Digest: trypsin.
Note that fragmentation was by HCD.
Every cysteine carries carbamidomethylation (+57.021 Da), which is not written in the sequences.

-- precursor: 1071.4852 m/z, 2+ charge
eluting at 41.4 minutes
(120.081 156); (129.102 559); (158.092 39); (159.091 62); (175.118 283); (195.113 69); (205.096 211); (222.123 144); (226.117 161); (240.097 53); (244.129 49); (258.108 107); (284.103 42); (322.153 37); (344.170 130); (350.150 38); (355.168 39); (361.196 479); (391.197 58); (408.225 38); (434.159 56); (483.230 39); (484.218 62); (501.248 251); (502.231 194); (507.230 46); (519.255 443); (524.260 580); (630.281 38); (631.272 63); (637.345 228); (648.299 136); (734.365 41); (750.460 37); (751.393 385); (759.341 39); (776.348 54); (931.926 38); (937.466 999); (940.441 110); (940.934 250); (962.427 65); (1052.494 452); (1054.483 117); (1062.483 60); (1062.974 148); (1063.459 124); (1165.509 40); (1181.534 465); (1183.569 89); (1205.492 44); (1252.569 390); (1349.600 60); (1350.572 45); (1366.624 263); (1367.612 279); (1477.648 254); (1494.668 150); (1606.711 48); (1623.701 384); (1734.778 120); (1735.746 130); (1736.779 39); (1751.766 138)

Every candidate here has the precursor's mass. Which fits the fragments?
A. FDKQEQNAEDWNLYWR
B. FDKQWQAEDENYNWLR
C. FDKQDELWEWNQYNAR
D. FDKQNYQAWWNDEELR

FDKQEQNAEDWNLYWR, candidate A. Matching b and y ions: 19 for A, 7 for B, 7 for C and 8 for D.

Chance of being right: 99%
Ions assigned: immonium F = 120.081, y1-17 = 158.092, immonium W = 159.091, y1 = 175.118, QE-18 internal = 240.097, DK internal = 244.129, QE internal = 258.108, YW-28 internal = 322.153, y2-17 = 344.170, YW internal = 350.150, y2 = 361.196, b3 = 391.197, b4-18 = 501.248, b4-17 = 502.231, y3-17 = 507.230, b4 = 519.255, y3 = 524.260, b5-18 = 630.281, b5-17 = 631.272, y4 = 637.345, b5 = 648.299, y5-17 = 734.365, y5 = 751.393, b6 = 776.348, y14-17(2+) = 931.926, y6 = 937.466, y14(2+) = 940.441, y7 = 1052.494, p-18(2+) = 1062.483, p-17(2+) = 1062.974, y8 = 1181.534, b10 = 1205.492, y9 = 1252.569, y10-17 = 1349.600, y10 = 1366.624, y11-17 = 1477.648, y11 = 1494.668, y12 = 1623.701, y13 = 1751.766